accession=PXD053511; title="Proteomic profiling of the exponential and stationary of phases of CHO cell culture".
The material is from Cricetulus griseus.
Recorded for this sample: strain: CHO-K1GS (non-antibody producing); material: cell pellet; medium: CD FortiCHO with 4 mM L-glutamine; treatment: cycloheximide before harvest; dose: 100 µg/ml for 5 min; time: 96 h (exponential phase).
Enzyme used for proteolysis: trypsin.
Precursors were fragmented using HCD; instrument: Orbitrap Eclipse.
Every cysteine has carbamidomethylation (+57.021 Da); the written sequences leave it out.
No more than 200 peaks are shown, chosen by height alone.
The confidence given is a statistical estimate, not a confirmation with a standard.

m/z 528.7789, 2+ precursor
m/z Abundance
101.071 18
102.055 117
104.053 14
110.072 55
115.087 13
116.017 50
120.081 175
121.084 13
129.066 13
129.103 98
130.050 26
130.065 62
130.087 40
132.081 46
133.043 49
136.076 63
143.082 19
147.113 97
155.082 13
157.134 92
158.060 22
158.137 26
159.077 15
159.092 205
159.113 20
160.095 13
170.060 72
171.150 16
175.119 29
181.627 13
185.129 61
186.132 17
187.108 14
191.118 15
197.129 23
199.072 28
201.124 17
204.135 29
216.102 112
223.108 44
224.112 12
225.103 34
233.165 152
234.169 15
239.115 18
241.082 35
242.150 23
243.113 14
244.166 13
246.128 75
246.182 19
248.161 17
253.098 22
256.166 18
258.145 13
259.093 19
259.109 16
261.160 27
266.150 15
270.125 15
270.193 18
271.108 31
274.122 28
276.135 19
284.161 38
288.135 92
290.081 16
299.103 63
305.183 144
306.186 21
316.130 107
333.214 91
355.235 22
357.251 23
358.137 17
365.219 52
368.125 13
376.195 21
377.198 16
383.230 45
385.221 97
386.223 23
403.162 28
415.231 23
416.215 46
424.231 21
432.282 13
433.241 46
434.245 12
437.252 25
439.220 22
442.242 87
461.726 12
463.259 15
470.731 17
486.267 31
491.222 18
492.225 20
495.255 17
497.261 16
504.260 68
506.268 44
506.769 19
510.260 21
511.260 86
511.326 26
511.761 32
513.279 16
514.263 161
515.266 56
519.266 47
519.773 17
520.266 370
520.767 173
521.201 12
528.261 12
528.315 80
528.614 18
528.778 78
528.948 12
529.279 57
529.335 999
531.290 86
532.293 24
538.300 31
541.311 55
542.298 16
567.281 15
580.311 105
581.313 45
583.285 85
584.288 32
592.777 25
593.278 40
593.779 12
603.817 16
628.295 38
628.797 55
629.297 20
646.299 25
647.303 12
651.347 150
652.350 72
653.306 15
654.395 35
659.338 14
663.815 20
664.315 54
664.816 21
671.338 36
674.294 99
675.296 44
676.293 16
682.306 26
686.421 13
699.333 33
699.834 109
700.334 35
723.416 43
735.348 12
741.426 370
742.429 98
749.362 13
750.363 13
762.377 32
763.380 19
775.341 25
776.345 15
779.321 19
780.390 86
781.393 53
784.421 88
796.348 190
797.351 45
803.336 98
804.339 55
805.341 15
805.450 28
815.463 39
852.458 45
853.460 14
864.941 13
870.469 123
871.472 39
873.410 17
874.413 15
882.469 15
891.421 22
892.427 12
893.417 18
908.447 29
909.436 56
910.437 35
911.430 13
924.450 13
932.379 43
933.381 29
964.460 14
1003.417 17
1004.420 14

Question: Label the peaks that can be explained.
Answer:
* 147.11 = y1
* 204.14 = y2
* 305.18 = y3
* 442.24 = y4
* 541.31 = y5
* 654.40 = y6
* 741.43 = y7
* 870.47 = y8
* 316.13 = b2
* 403.16 = b3
* 129.10 = y1-H2O
* 130.09 = y1-NH3
* 187.11 = y2-NH3
* 424.23 = y4-H2O
* 723.42 = y7-H2O
* 852.46 = y8-H2O
* 288.14 = a2
* 520.27 = precursor-NH3(2+)
* 528.78 = precursor(2+)
* 437.25 = int. SLVH
* 102.06 = imm E
* 110.07 = imm H
* 159.09 = imm W
* 160.10 = imm W+i
* 306.19 = y3+i
* 520.77 = precursor-NH3(2+)+i
* 529.28 = precursor(2+)+i
* 742.43 = y7+i
* 853.46 = y8-H2O+i
* 871.47 = y8+i

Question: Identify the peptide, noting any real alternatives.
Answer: WESLVHTGK
ID confidence: high, 99%
Next best: none in contention
Probably co-isolated: RLDECEEAFQGTK (3+, m/z 528.25): y2 248.16, b2 270.19, b3 385.22, y4 433.24, b4 514.26, y5 580.31, y6 651.35, b5 674.29, y7 780.39, b6 803.34, y8 909.44, b7 932.38, b8 1003.42